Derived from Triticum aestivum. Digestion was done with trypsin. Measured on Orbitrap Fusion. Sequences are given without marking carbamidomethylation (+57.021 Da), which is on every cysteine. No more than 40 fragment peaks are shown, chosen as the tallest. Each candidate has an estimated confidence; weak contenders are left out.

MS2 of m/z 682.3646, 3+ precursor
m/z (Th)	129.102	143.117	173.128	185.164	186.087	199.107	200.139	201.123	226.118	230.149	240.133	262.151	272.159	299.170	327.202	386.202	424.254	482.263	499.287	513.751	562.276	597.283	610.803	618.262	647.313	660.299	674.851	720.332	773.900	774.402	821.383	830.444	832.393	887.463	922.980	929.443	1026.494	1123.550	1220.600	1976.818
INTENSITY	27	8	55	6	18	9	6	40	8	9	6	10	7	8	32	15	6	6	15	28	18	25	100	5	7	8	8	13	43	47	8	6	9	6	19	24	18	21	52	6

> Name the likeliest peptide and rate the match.
* TVANLPTKPPPPGQAANESR, 0.99

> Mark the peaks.
262.151: y2
647.313: y6
832.393: y8
929.443: y9
1026.494: y10
513.751: y10++
1123.550: y11
562.276: y11++
1220.600: y12
610.803: y12++
674.851: y13++
773.900: y15++
830.444: y16++
887.463: y17++
922.980: y18++
201.123: b2
272.159: b3
386.202: b4
499.287: b5
482.263: b5-NH3
173.128: a2
186.087: int. AN
199.107: int. PT
230.149: int. TK
299.170: int. ANL
327.202: int. PTK
424.254: int. PTKP
774.402: y15++ isotope

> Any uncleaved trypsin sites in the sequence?
The peptide contains none.